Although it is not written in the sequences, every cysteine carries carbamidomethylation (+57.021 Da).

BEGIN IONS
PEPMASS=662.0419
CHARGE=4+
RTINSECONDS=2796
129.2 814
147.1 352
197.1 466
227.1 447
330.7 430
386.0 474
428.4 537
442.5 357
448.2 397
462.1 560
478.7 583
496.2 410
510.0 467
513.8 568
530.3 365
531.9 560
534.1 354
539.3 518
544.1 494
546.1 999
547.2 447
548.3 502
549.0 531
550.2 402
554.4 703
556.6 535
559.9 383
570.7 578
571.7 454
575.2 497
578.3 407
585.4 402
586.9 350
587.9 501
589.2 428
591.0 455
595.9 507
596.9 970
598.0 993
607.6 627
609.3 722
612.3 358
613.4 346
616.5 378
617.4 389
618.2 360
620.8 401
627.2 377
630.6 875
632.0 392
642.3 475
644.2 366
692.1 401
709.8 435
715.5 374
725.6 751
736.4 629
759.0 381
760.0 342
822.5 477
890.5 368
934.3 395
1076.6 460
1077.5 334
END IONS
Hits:
#1 QLEEDKNEPNGEADGEDDNNREK	very likely, 95%
Elemental formula: C103H161N33O49; Bonds covered: 4 of 22; Organism: Saccharomyces cerevisiae; Measured neutral mass: 2644.138 Da; Residues whose order the peaks leave open: Q1-E12, A13-D14, G15-E16, D17-E22
Labelled peaks: 147.1 -> y1+, 632.0 -> y11++, 890.5 -> y7+, 1076.6 -> y9+, 1077.5 -> y9+ iso1

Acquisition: The sample originates from Saccharomyces cerevisiae. The digest was prepared with trypsin. The mass spectrometer was Orbitrap Fusion Lumos. Fragment masses are of low resolution, good to about 0.5 m/z.